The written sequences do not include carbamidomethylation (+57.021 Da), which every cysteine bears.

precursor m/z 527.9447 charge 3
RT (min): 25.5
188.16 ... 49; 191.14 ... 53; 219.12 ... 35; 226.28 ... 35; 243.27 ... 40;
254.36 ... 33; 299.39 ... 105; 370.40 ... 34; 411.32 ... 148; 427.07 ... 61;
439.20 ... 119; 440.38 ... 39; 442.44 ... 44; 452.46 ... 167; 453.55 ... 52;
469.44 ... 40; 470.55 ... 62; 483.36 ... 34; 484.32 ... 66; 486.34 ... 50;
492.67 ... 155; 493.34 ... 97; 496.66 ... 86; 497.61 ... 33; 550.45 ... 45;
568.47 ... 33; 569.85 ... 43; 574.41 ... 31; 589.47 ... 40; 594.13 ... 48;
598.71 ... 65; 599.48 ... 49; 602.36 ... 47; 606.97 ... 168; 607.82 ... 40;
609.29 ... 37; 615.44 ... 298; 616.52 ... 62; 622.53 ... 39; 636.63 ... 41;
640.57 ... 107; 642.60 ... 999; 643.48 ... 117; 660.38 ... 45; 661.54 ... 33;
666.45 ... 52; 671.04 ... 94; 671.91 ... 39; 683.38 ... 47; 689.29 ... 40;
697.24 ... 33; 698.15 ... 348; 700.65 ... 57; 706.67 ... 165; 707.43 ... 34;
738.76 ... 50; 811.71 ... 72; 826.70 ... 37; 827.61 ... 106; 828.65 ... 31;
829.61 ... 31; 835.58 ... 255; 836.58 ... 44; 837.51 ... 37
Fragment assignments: 483.36 y_4, 496.66 y_9++, 642.60 y_11++ +YE, 492.67 b_9++, 606.97 b_11++ +DL, 671.04 b_12++ +Q
Possible peptides:
* ALLYEGISHDLQGR[Label:13C(6)15N(4)] (0.55)
* other (0.45)
Measured neutral mass: 1580.812 Da

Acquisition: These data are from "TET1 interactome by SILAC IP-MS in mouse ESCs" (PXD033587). This one is from Mus musculus. Sample details: material: embryonic stem cells; silac mix: empty vector IP (light) vs Tet1 FLAG IP (heavy). Proteins were digested with trypsin. Recorded with CID fragmentation (instrument: LTQ Orbitrap Velos). Fragment tolerance: 0.5 m/z.